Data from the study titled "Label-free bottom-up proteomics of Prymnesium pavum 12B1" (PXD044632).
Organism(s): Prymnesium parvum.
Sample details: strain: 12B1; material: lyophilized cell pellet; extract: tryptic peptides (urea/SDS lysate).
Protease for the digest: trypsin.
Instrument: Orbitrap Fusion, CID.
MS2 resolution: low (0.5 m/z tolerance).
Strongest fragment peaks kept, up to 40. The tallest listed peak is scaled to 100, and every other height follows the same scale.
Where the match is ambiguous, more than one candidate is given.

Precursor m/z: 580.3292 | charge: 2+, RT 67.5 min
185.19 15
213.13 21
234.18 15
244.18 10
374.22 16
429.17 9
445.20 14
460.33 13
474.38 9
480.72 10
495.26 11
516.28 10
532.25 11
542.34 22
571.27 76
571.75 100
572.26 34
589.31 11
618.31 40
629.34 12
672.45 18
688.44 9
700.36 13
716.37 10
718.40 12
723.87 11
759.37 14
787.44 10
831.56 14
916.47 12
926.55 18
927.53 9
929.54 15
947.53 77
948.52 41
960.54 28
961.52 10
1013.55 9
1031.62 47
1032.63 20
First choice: KAELEELLSK
Probability: 99%
Modified residues: none; Molecular formula: C51H90N12O18; Monoisotopic mass: 1158.6496 Da; Precursor mass error: -5.0 ppm; Intensity explained: 39%; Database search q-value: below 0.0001; Protein match: TauD/TfdA-like domain-containing protein (AB1Y20_019247, A0AB34JVA2); Protein positions: 113-122; Protein's organism: Prymnesium parvum
Explained peaks: y2 (234.18); y4 (460.33); y8++ (480.72); y9++ (516.28); prec-H2O++ (571.75); y5 (589.31); b6 (700.36); y6 (718.40); y7 (831.56); b8 (926.55); b8 13C (927.53); y8 (960.54); y8 13C (961.52); b9 (1013.55); y9 (1031.62); y9 13C (1032.63)